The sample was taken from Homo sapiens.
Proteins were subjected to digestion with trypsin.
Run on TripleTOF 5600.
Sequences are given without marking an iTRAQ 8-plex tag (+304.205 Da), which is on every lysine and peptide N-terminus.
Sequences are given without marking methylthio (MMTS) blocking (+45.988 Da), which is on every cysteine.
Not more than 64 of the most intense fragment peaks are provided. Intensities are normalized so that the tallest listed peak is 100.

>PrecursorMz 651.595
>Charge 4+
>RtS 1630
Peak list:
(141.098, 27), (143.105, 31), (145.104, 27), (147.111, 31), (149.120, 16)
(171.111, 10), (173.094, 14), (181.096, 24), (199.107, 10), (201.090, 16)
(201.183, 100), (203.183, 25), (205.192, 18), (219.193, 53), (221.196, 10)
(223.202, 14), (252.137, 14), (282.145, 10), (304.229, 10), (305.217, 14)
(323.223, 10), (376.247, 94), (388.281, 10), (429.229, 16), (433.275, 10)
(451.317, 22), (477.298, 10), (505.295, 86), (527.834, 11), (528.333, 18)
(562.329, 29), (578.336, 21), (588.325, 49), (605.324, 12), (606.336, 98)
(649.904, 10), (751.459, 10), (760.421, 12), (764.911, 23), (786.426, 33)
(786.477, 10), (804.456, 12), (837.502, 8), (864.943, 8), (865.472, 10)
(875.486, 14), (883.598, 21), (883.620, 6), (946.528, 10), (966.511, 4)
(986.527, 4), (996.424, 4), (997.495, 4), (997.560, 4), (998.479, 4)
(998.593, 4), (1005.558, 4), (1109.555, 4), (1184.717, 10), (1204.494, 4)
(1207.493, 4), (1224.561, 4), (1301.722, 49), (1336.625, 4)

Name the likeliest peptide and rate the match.
AETPTAAEDDNEGDKK
Assignment confidence: 99%

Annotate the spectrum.
451.317: y1, 883.620: y2, 528.333: y4²⁺, 1184.717: y5, 764.911: y8²⁺, 864.943: y10²⁺, 376.247: b1, 505.295: b2, 606.336: b3, 804.456: b5, 875.486: b6, 946.528: b7, 588.325: b3-H2O, 786.426: b5-H2O, 477.298: a2, 578.336: a3, 171.111: int. TP-CO, 173.094: int. TA, 181.096: int. TP-H2O, 199.107: int. TP, 201.090: int. AE